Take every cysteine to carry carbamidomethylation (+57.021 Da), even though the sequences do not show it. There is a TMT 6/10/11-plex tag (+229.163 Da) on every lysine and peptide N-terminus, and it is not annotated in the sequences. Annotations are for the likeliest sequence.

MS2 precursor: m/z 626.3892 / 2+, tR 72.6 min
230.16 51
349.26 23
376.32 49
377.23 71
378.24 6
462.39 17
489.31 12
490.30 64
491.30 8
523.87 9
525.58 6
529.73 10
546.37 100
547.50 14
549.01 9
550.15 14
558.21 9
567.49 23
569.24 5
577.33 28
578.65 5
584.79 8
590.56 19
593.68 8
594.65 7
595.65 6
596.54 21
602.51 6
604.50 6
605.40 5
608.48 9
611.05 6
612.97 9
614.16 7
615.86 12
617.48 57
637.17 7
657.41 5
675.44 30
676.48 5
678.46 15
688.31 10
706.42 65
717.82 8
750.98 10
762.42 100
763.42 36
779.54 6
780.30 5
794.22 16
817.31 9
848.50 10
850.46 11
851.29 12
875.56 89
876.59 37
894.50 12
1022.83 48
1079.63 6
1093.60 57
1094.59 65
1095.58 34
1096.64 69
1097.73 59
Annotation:
y1 +K: 376.32
y2 +L: 489.31
y3 +G: 546.37
y4 +E: 675.44
y5 +S: 762.42
y6 +L: 875.56
b1 +F: 377.23
b2 +L: 490.30
b3 +S: 577.33
b4 +E: 706.42
y4-H2O: 657.41
b4-H2O: 688.31
a1: 349.26
a2: 462.39
a6: 848.50
parent-H2O²⁺: 617.48
b1 M+1: 378.24
b2 M+1: 491.30
y3 M+1: 547.50
y4 M+1: 676.48
Assignment: FLSEGLK (confidence 0.99)
Mods: only the fixed ones
Theoretical neutral mass: 1250.7640 Da
Precursor error: -0.1 ppm
Taxon: Homo sapiens
Observed mass: 1250.764 Da
Stretches of unproven order: none

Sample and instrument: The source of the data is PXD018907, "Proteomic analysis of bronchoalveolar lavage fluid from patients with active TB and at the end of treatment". The sample originates from Homo sapiens. Sample conditions: material: bronchoalveolar lavage fluid supernatant; mixed groups: active TB pretreatment and end of treatment in one TMT set; extract: albumin and IgG depleted, C18 StageTip fractionated peptides; fraction: fraction 8. Enzyme: trypsin. Spectra were recorded on Orbitrap Fusion Lumos using CID fragmentation. Fragments were measured at unit resolution, so match them within 0.5 m/z.